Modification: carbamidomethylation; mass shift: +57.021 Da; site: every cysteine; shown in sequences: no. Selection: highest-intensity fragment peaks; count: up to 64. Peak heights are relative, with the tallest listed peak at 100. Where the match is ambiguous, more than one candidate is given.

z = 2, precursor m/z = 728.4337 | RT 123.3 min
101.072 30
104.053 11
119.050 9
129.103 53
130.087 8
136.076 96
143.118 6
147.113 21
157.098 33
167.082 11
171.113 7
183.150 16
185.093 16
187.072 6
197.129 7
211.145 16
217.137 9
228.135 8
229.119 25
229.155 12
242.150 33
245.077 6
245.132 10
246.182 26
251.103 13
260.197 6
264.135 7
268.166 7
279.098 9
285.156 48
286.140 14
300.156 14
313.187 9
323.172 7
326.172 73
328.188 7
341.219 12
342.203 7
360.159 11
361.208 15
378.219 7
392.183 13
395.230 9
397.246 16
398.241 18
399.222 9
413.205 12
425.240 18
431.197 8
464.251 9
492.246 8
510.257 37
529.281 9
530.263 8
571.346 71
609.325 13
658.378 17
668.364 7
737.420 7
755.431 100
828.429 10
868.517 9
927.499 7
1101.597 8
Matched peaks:
  147.113 y1
  260.197 y2
  242.150 b3
  313.187 b4
  129.103 y1-H2O
  130.087 y1-NH3
  101.072 a2
  104.053 imm(M)
Candidate: AGLAAMLEVLQVIK [0.90]
Molecular formula: C66H118N16O18S | Precursor error: -0.2 ppm | Share of listed intensity explained: 15% | Bond coverage: 4 of 13 | Residues whose order the peaks leave open: A1-L3, A5-V12

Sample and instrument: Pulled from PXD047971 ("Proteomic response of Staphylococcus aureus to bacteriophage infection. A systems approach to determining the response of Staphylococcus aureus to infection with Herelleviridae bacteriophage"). The origin of the sample is Staphylococcus aureus. Recorded for this sample: strain: SA191REV (sequence type 239); material: cells; medium: LB. The protease used was trypsin. Instrument used: Q Exactive HF.